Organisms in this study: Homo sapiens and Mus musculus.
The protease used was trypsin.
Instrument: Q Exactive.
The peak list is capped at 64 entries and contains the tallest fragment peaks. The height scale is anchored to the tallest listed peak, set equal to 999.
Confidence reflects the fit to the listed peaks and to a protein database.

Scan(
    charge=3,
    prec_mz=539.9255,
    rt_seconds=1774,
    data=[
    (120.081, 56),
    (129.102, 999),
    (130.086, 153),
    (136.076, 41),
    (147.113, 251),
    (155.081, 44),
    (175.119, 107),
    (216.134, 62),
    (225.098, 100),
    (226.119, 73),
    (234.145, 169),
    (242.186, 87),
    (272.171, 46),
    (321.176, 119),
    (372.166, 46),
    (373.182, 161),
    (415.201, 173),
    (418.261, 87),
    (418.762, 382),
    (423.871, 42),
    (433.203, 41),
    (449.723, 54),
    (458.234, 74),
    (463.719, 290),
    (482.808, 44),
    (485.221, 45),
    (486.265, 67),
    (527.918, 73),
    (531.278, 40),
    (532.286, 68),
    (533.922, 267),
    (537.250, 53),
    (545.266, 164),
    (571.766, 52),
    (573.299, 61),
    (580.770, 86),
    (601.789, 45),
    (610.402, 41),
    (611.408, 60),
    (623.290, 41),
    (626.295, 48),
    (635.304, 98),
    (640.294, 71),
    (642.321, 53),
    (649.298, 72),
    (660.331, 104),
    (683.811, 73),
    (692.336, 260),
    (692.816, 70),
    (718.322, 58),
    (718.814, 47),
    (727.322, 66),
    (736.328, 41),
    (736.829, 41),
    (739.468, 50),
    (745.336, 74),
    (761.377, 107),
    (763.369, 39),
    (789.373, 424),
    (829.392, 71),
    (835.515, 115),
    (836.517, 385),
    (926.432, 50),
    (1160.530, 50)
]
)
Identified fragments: 120.081 [imm F] | 129.102 [y1-H2O+] | 130.086 [y1-NH3+] | 147.113 [y1+] | 216.134 [y2-H2O+] | 225.098 [int SH] | 234.145 [y2+] | 321.176 [y3+] | 372.166 [int HFS] | 373.182 [b3+] | 415.201 [y7++] | 458.234 [y4+] | 463.719 [b8++] | 486.265 [b4+] | 533.922 [p-H2O+++] | 537.250 [b9++] | 545.266 [y5+] | 571.766 [b10-H2O++] | 573.299 [b5+] | 580.770 [b10++] | 623.290 [y11++] | 640.294 [b11-H2O++] | 642.321 [b6-H2O+] | 649.298 [b11++] | 660.331 [b6+] | 683.811 [b12-H2O++] | 692.336 [y6+] | 692.816 [b12++] | 727.322 [b13-H2O++] | 736.328 [b13++] | 736.829 [b13++ M+1] | 761.377 [a7+] | 789.373 [b7+] | 829.392 [y7+] | 926.432 [b8+] | 1160.530 [b10+]
Possible peptides:
#1 RTDLSSEHFSHSSK (confidence 0.99)
Modified residues: none | Calculated mass: 1616.7543 Da | Precursor error: +0.2 ppm | Protein: Sperm-associated antigen 5 (SPAG5, Q96R06)